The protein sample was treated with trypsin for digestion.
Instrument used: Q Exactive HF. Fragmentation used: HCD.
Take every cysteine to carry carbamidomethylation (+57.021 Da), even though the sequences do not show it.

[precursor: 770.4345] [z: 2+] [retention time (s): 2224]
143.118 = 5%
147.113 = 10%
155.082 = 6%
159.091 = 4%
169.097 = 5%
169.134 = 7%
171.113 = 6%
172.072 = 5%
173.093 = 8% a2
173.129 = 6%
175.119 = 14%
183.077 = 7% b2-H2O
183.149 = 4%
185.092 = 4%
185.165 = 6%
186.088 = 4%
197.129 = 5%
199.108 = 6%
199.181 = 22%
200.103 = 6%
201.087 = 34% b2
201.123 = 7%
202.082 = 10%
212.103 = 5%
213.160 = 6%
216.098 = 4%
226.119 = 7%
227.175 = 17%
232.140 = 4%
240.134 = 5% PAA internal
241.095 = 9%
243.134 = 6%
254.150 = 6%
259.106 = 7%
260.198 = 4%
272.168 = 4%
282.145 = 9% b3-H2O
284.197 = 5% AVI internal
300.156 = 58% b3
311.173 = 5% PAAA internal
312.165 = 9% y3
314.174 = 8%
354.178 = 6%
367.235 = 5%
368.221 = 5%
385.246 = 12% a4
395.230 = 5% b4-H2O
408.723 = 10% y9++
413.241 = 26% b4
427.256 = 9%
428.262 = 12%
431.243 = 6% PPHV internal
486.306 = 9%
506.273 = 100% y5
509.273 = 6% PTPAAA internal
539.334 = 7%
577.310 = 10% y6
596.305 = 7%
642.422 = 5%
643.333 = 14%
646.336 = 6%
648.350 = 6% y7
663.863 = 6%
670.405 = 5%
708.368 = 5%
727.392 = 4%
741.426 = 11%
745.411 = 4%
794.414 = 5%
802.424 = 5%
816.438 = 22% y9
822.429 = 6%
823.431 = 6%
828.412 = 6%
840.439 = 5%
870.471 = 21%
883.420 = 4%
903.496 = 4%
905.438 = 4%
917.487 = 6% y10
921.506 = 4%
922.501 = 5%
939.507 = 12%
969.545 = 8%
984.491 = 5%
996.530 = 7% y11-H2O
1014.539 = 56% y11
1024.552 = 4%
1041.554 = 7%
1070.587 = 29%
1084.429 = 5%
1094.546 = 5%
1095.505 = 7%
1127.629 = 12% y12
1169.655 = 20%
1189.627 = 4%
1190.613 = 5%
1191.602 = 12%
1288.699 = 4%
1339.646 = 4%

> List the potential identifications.
EAVILPTPAAAPPHVG
Assignment confidence: 0.99

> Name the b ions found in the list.
b2, b3 and b4.